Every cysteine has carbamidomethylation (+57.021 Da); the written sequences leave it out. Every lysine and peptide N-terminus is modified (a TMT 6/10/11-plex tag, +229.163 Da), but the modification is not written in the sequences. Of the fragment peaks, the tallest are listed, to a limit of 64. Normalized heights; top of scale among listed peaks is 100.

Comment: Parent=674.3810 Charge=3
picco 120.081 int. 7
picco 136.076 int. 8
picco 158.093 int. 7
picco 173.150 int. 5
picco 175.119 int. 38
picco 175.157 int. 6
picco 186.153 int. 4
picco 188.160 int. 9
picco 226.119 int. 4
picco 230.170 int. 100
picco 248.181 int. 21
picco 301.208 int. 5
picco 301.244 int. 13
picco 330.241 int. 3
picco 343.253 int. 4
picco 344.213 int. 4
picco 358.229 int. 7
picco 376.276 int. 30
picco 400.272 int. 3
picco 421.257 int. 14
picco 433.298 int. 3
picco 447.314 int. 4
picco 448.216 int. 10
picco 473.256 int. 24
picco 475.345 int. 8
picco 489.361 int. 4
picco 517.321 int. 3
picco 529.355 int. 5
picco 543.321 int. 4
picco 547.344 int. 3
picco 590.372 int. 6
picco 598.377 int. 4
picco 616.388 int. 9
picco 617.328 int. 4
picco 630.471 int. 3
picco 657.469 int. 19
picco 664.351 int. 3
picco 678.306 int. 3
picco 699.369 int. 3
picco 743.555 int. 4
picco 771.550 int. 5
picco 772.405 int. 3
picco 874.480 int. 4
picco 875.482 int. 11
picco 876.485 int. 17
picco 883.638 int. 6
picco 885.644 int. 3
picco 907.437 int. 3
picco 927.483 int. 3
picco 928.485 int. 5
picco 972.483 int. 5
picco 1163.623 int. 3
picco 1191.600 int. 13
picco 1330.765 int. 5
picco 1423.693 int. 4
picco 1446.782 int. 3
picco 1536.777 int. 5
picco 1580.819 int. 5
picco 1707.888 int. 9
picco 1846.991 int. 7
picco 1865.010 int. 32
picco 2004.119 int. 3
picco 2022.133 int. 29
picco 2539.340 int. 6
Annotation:
mz,ion
175.119,y1 +R
448.216,y4 +GSE
678.306,y6 +TE
1163.623,y8 +QK
529.355,b3 +VIS
616.388,b4 +S
158.093,y1-NH3
598.377,b4-H2O
301.244,a1
230.170,whole tag
Suggested sequence: VISSIEQKTEGSER
Probability: 90%
PTMs: only the fixed ones
Molecular formula: C80[13C]8H151N21[15N]2O30
Calculated mass: 2020.1206 Da
Precursor error: +0.3 ppm
Explained intensity: 32%
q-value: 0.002
Measured neutral mass: 2020.121 Da
Order not fixed by the main ion series: V1-S3, I5-E6, Q7-K8, T9-E10, G11-E13

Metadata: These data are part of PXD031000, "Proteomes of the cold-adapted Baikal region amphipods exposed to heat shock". Peptides were generated by digestion with trypsin. The spectra were recorded on Q Exactive. Fragments with a clear isotope pattern were recalculated as singly charged ions.